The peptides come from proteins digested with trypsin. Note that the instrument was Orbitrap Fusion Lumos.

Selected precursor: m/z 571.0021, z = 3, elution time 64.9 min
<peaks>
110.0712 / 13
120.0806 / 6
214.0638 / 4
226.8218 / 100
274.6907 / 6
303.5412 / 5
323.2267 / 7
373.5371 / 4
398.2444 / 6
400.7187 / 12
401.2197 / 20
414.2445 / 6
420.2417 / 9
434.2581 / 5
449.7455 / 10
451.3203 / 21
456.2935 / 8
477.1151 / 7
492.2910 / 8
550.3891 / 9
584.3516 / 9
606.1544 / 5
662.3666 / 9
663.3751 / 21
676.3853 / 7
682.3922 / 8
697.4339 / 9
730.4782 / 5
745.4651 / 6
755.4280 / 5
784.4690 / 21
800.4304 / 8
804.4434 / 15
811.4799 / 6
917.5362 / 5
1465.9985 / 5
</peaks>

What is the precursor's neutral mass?
A neutral mass of 1709.984 Da follows from (m/z − 1.00728) × 3.

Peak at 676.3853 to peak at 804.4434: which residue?
A gap of 128.0581 fits glutamine (Q), residue mass 128.0586.

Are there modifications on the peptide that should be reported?
Yes. Modification entry: a TMTpro tag on the N-terminus, oxidation on M7 and a TMTpro tag on K9.

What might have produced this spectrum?
(+304.21)-EIEQLPM(+15.99)VK(+304.21) - secure

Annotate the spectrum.
451.3203 → y1
804.4434 → b4
550.3891 → y2
676.3853 → b3
730.4782 → y4-CH4SO
434.2581 → b1
917.5362 → b5

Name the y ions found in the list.
y1 and y2.

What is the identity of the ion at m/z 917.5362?
The ion at m/z 917.5362 is b5, corresponding to the first 5 residues (EIEQL), charge 1+.